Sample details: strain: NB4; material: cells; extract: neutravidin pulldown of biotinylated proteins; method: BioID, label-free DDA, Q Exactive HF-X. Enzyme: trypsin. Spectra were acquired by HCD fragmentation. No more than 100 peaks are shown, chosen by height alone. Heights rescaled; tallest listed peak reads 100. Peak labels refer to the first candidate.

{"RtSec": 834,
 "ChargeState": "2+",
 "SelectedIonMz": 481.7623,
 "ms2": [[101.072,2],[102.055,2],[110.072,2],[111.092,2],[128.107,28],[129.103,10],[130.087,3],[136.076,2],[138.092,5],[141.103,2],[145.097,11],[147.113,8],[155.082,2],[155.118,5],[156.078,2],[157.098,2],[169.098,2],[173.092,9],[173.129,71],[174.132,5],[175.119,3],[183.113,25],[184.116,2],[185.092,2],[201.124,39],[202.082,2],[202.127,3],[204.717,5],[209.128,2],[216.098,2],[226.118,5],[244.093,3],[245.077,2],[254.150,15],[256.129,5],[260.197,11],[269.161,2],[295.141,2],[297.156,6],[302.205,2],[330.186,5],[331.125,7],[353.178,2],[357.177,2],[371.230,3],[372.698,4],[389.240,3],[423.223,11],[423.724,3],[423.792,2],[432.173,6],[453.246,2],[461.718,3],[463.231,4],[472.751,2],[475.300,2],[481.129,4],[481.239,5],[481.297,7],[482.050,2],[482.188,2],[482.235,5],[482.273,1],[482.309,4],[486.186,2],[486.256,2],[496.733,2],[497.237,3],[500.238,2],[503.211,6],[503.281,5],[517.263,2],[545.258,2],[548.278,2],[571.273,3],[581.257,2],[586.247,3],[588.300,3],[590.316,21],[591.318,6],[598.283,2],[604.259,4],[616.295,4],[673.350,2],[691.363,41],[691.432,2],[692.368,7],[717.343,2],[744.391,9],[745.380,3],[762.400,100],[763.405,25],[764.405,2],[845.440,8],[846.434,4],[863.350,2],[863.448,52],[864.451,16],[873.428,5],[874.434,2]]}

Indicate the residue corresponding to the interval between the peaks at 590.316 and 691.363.
Here the gap is 101.047, a match for threonine (T) with its residue mass of 101.048.

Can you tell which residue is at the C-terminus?
Residue: lysine (K).

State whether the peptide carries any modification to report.
None to report.

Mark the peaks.
147.11 → y1+ +K
260.20 → y2+ +I
389.24 → y3+ +E
503.28 → y4+ +N
590.32 → y5+ +S
691.36 → y6+ +T
762.40 → y7+ +A
863.45 → y8+ +T
201.12 → b2+ +VT
129.10 → y1-H2O+
130.09 → y1-NH3+
371.23 → y3-H2O+
486.26 → y4-NH3+
673.35 → y6-H2O+
744.39 → y7-H2O+
745.38 → y7-NH3+
372.70 → y7-H2O++
845.44 → y8-H2O+
423.22 → y8-H2O++
183.11 → b2-H2O+
254.15 → b3-H2O+
173.13 → a2+
145.10 → internal TA-CO
155.08 → internal TA-H2O
173.09 → internal TA
202.08 → internal SN
216.10 → internal NE-CO
244.09 → internal NE
331.13 → internal SNE
357.18 → internal NEI
432.17 → internal TSNE
102.06 → E immonium
174.13 → a2+ isotope
184.12 → b2-H2O+ isotope
202.13 → b2+ isotope
423.72 → y8-H2O++ isotope
591.32 → y5+ isotope
692.37 → y6+ isotope
763.41 → y7+ isotope
764.41 → y7+ 2nd isotope
864.45 → y8+ isotope

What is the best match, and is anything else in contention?
VTATSNEIK
Posterior probability: 99%
Other candidates: nothing close